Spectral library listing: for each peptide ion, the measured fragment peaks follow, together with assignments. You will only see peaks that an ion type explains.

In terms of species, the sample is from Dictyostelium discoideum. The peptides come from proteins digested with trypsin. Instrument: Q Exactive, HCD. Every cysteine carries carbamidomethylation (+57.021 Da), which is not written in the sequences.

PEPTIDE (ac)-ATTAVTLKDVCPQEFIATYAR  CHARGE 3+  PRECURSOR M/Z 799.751
(175.120,17) "y1"
(183.113,14) "internal-VT-H2O"
(197.094,15) "b2-H2O"
(201.124,25) "internal-VT"
(226.120,30) "internal-PQ"
(298.141,78) "b3-H2O"
(316.152,15) "b3"
(355.162,19) "internal-PQE"
(369.179,55) "b4-H2O"
(387.190,19) "b4"
(486.258,23) "b5"
(510.269,22) "y4"
(581.306,65) "y5"
(694.390,49) "y6"
(841.458,64) "y7"
(970.499,70) "y8"
(1195.615,100) "y10"
(1355.643,26) "y11"
Confidence: near certain, 99%

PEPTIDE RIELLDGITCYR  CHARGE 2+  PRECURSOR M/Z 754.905
(112.088,22) "imm. R-NH3"
(133.044,5) "imm. C(cam)"
(136.076,32) "imm. Y"
(157.109,14) "y1-H2O"
(158.093,14) "y1-NH3"
(175.120,49) "y1"
(243.134,5) "internal-IE"
(262.085,5) "internal-TC"
(321.157,14) "y2-NH3"
(382.207,11) "b3-NH3"
(399.237,14) "b3"
(481.191,13) "y3-NH3"
(512.321,5) "b4"
(625.401,7) "b5"
(723.406,16) "b6-NH3"
(740.433,84) "b6"
(745.897,13) "parent-H2O 2+"
(746.390,95) "parent-NH3 2+"
(769.369,100) "y6"
(797.455,18) "b7"
(882.542,8) "a8"
(884.394,14) "y7"
(910.538,15) "b8"
(997.477,6) "y8"
(1011.574,6) "b9"
(1110.563,12) "y9"
(1352.679,7) "y11"
Confidence: near certain, 99%

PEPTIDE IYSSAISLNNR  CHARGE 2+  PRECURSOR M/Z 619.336
(86.097,100) "imm. L/I"
(136.076,97) "imm. Y"
(175.120,12) "y1"
(201.125,8) "internal-IS"
(249.160,65) "a2"
(277.156,20) "b2"
(603.322,45) "y5"
(716.403,36) "y6"
(787.439,9) "y7"
(874.473,24) "y8"
(961.505,80) "y9"
(1124.565,8) "y10"
(1125.573,9) "y10 M+1"
Confidence: near certain, 99%